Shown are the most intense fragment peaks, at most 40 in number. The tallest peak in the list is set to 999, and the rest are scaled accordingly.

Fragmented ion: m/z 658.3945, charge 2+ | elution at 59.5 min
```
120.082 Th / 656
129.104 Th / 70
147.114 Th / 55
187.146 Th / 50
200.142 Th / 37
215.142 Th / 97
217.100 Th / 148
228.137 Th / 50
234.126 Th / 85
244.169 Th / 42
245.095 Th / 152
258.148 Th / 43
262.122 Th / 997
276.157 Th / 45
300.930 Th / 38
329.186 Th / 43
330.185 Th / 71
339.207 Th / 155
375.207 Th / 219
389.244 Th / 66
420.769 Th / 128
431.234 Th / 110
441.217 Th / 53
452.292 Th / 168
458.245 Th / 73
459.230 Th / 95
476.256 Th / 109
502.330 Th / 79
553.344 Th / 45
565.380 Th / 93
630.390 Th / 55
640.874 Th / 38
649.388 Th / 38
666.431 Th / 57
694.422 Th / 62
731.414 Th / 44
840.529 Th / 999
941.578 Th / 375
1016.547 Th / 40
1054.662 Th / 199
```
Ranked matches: {"FNLTPLQIIEK": "99%"}
Share of listed intensity explained: 89% | Protein: DNA polymerase I (polA, A0AB35FX16) | Species: Leuconostoc gelidum | Neutral mass: 1314.774 Da | Order not fixed by the main ion series: F1-N2, P5-L6
Peak assignments: Imm-F at 120.08, y1-H2O at 129.10, y1 at 147.11, internal-LT-CO at 187.15, internal-NL-CO at 200.14, internal-LT at 215.14, internal-NL at 228.14, a2 at 234.13, b2-NH3 at 245.10, y2-H2O at 258.15, b2 at 262.12, y2 at 276.16, internal-NLT at 329.19, internal-PLQ at 339.21, b3 at 375.21, y3 at 389.24, y7²⁺ at 420.77, internal-PLQI at 452.29, b4-H2O at 458.25, b4-NH3 at 459.23, b4 at 476.26, y4 at 502.33, internal-PLQII at 565.38, y5 at 630.39, precursor-H2O²⁺ at 649.39, internal-PLQIIE at 694.42, y7 at 840.53, y8 at 941.58, y9 at 1054.66

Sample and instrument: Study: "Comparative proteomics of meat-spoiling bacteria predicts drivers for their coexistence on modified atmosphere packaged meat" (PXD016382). Conditions of this sample: material: bacterial cells; medium: meat simulation medium; time: exponential growth phase. The digest was prepared with trypsin. How were the spectra acquired? On Q Exactive HF-X, using HCD.